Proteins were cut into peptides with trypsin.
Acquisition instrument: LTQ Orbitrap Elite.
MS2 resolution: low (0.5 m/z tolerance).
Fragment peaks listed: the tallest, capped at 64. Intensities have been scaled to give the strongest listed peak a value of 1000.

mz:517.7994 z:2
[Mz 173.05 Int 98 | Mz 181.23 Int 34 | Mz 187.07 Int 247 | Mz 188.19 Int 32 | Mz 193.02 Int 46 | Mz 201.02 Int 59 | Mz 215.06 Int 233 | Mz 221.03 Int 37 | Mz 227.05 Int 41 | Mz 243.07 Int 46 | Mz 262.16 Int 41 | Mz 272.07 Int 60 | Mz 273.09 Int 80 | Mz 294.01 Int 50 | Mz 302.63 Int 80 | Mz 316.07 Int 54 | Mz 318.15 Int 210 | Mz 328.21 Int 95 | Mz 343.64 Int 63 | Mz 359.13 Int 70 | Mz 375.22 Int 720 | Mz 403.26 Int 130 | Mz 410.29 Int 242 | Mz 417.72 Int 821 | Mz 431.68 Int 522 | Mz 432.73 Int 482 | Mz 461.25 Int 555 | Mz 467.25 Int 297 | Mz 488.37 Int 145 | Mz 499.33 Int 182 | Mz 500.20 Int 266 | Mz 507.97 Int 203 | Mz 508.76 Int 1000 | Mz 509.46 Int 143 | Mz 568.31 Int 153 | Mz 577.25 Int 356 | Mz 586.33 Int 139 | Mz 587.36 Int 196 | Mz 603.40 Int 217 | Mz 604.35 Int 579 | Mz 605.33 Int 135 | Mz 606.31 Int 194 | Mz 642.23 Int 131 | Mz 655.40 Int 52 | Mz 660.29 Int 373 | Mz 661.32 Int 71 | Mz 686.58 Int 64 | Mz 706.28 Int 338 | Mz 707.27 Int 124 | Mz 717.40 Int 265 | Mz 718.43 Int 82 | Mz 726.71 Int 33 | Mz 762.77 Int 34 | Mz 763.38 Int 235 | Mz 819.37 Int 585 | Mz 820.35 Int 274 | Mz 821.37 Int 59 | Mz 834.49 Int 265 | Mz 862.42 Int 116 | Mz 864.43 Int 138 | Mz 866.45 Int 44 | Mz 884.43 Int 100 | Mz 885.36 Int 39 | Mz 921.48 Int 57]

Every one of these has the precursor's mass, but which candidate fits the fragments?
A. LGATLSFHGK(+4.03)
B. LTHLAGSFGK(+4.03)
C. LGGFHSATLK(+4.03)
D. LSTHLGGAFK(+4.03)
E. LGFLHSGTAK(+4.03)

E; LGFLHSGTAK(+4.03). The b and y ion matches total 6 for A, 7 for B, 8 for C, 7 for D and 15 for E.

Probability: 99%
Fragment assignments: 302.63 = y6 2+ | 318.15 = b3 | 328.21 = b6 2+ | 359.13 = y7 2+ | 403.26 = a4 | 461.25 = y9 2+ | 467.25 = y5 | 508.76 = p-H2O 2+ | 568.31 = b5 | 586.33 = y6-H2O | 604.35 = y6 | 605.33 = y6 isotope | 655.40 = b6 | 717.40 = y7 | 718.43 = y7 isotope | 864.43 = y8 | 866.45 = b9-H2O | 884.43 = b9 | 885.36 = b9 isotope | 921.48 = y9